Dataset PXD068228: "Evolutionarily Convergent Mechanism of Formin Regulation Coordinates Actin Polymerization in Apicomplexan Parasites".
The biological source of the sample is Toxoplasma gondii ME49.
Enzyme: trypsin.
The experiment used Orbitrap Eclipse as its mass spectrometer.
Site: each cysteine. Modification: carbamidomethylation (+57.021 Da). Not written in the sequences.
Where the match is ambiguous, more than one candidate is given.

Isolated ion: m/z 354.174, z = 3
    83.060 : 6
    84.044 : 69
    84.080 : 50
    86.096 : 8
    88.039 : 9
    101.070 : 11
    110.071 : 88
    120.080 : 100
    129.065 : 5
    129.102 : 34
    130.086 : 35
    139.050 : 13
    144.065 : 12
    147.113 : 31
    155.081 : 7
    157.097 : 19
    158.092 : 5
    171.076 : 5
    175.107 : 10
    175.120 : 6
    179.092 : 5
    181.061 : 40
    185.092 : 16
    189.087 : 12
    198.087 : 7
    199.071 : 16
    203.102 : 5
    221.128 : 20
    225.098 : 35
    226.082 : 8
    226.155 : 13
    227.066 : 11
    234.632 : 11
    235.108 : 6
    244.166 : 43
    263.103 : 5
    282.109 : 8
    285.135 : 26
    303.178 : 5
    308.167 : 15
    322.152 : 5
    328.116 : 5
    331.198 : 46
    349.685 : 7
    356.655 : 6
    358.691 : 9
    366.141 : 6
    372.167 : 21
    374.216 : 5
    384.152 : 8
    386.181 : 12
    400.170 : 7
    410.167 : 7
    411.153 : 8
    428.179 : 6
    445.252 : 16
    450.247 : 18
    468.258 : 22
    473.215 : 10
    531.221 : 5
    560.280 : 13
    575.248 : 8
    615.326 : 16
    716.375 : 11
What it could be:
  QDTTFHSPK	0.99
Molecular formula: C46H69N13O16 | Monoisotopic mass: 1059.4985 Da | Explained intensity: 77% | Species: Toxoplasma gondii
Assignments:
  84.044 immonium Q-17
  84.080 immonium K-17
  88.039 immonium D
  101.070 a1
  110.071 immonium H
  120.080 immonium F
  129.102 y1-18
  130.086 y1-17
  147.113 y1
  157.097 y3-18^2
  175.107 internal-TT-28
  185.092 internal-SP
  203.102 internal-TT
  225.098 internal-HS
  226.082 b2-18
  226.155 y2-18
  227.066 b2-17
  234.632 y4^2
  244.166 y2
  285.135 internal-FH
  308.167 y5^2
  322.152 internal-HSP
  328.116 b3-17
  331.198 y3
  349.685 y6-18^2
  356.655 b6-18^2
  358.691 y6^2
  372.167 internal-FHS
  386.181 internal-TFH
  400.170 b7-18^2
  428.179 b4-18
  450.247 y4-18
  468.258 y4
  473.215 internal-TFHS
  575.248 b5-18
  615.326 y5
  716.375 y6